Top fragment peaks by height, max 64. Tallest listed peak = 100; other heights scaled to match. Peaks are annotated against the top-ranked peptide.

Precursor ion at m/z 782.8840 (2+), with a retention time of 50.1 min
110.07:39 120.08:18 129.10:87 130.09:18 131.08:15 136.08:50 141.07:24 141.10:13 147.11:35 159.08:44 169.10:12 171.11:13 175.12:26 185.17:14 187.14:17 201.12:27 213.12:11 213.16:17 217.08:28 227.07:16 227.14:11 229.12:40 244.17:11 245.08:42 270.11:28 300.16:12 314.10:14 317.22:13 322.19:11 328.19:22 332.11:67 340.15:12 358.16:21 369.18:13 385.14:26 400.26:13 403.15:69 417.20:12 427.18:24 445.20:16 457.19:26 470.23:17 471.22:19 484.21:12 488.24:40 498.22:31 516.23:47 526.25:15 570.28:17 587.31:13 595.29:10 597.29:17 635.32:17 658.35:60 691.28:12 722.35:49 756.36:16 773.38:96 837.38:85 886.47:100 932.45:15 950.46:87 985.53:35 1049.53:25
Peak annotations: {"147.11": "y1", "317.22": "y3", "635.32": "y6", "722.35": "y7", "837.38": "y8", "950.46": "y9", "1049.53": "y10", "159.08": "b2", "403.15": "b4", "516.23": "b5", "129.10": "y1-H2O", "130.09": "y1-NH3", "400.26": "y4-CH4SO", "658.35": "y7-CH4SO", "773.38": "y8-CH4SO", "886.47": "y9-CH4SO", "932.45": "y9-H2O", "985.53": "y10-CH4SO", "141.07": "b2-H2O", "270.11": "b3-H2O", "385.14": "b4-H2O", "498.22": "b5-H2O", "597.29": "b6-H2O", "131.08": "a2", "488.24": "a5", "314.10": "int. SED-H2O", "328.19": "int. DLV", "332.11": "int. SED", "340.15": "int. EDL-H2O", "358.16": "int. EDL", "445.20": "int. SEDL"}
Leading candidate: ASEDLVIN(+0.98)SGNM(+15.99)GIK
Confidence: 0.99
Calculated mass: 1563.7450 Da; Share of listed intensity explained: 66%; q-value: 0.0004; Neutral mass: 1563.753 Da

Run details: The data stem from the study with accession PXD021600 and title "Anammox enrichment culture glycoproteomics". Organisms in this study: Candidatus Kuenenia stuttgartensis and Candidatus Brocadia sapporoensis. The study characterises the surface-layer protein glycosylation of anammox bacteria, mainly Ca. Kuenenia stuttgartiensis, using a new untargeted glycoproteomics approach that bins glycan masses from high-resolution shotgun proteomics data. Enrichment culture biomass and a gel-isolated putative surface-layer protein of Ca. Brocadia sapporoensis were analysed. Sample details: material: enrichment culture biomass. The enzyme used for digestion was trypsin. MS2 spectra: HCD, acquired on Q Exactive.